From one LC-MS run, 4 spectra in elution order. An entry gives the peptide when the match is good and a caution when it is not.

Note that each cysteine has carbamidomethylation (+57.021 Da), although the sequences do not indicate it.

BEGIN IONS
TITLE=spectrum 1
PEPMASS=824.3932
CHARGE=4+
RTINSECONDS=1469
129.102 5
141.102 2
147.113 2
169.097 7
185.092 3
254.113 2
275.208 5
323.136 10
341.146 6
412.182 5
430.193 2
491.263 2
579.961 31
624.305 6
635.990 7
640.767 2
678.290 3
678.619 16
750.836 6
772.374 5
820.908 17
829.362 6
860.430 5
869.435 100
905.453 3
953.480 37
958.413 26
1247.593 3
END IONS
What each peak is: y(1)+ (147.113), y(2)+ (275.208), y(12)++ (624.305), y(15)++ (772.374), y(16)++ (820.908), y(17)++ (869.435), y(17)+++ (579.961), y(19)++ (953.480), y(19)+++ (635.990), b(4)+ (430.193), b(8)+ (829.362), b(9)+ (958.413), y(1)-H2O+ (129.102), y(17)-H2O++ (860.430), b(4)-H2O+ (412.182), int(AP-CO) (141.102), int(AP) (169.097), int(PS) (185.092), int(PPPQA) (491.263)
Best hit: DADKAEQAEPSSSAPAPPPQAPVASSASEEDKK picked at isotope +2
Chance of being right: 0.90
Protein: methionine--tRNA ligase (BN1205_083160, B9QDZ9)
Precursor neutral mass: 3293.544 Da (M+2 peak)
Order taken from the database: D1-K4, A5-A8, P10-A14, P15-A16, P19-A21, P22-D31

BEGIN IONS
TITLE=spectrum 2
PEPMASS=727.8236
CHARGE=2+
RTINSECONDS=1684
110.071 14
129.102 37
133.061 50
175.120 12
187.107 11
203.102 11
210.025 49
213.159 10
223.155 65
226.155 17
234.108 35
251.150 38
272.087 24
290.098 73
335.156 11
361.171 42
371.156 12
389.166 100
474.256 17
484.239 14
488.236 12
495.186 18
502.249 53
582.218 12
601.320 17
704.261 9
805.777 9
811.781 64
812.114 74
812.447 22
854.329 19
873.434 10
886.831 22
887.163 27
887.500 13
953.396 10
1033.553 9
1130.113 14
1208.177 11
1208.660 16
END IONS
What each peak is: y(1)+ (133.061), y(2)+ (234.108), y(3)+ (335.156), y(4)+ (495.186), y(5)+ (582.218), y(8)+ (854.329), y(9)+ (953.396), b(3)+ (290.098), b(4)+ (389.166), b(5)+ (502.249), b(6)+ (601.320), b(9)+ (873.434), b(3)-H2O+ (272.087), b(4)-H2O+ (371.156), b(5)-H2O+ (484.239), a(4)+ (361.171), a(5)+ (474.256), int(VS) (187.107), int(TT) (203.102), int(VI) (213.159)
Best hit: SSDVIVSNASCTTN
Chance of being right: 0.99
Precursor neutral mass: 1453.633 Da
Order taken from the database: S1-D3, S7-A9

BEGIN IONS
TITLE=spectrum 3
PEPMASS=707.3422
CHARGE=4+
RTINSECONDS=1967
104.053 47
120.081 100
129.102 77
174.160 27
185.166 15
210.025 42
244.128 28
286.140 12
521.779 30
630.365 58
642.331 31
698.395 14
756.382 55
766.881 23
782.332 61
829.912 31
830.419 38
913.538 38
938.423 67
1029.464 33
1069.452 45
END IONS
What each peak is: y(6)+ (782.332), y(8)+ (938.423), y(9)+ (1069.452), b(6)+ (630.365), b(12)++ (642.331), b(14)++ (756.382), b(15)++ (829.912), y(1)-H2O+ (129.102), int(KD) (244.128), M immonium (104.053), F immonium (120.081), b(15)++ isotope (830.419)
Best hit: KVIMSAPPKDDTPMFVMGVNN(deam)DQYK
Chance of being right: 0.45
Also possible: KVIMSAPPKDDTPMFVMGVN(deam)NDQYK (confidence 0.40); other (confidence 0.15)
These differ only in where the modification sits.
Precursor neutral mass: 2825.340 Da

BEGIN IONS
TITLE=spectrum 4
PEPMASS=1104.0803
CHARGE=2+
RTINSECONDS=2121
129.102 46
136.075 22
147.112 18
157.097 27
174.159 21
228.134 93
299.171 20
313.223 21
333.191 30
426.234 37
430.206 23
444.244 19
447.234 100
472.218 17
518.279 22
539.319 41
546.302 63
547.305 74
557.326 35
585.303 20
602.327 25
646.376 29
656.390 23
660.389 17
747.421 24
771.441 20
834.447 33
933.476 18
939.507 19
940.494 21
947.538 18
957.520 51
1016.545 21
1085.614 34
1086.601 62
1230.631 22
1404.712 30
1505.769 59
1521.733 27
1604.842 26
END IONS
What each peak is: y(1)+ (147.112), y(4)+ (518.279), y(5)+ (646.376), y(12)+ (1404.712), y(13)+ (1505.769), y(14)+ (1604.842), y(16)++ (933.476), b(2)+ (157.097), b(3)+ (228.134), b(6)+ (602.327), b(6)-NH3+ (585.303), a(2)+ (129.102), int(AIN) (299.171)
Best hit: GVAINFVTSSDVEQLKEIEK picked at isotope +1
Chance of being right: 0.99
Protein: RNA helicase (BN1205_001330, A0A0F7VFL4)
Precursor neutral mass: 2206.146 Da (M+1 peak)
Order taken from the database: G1-V2, N5-F6, S9-L15, E17-E19

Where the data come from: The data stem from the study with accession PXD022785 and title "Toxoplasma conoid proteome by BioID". Taxon: Toxoplasma gondii RH. The study sought to identify conoid-associated proteins in Toxoplasma gondii tachyzoites by proximity biotinylation (BioID). Three apical bait proteins (SAS6L, RNG2, MORN3) were fused to the biotin ligase BirA*, and streptavidin-enriched proteins were compared with those from the untagged parental line by label-free spectral counting. About 2 billion tachyzoites given 150 µM biotin for 24 h, lysed in RIPA, streptavidin magnetic bead enrichment, on-bead trypsin digestion, C18 desalting; nano-UPLC C18 30-min gradient, Q Exactive DDA top-20 HCD, positive mode. The sample: strain: RH Δku80 TATi; material: tachyzoites; treatment: biotin; dose: 150 µM; time: 24 h; medium: ED1 medium in human foreskin fibroblasts; extract: streptavidin pulldown. Peptides were generated by digestion with trypsin. Measurements were performed with Q Exactive as the instrument.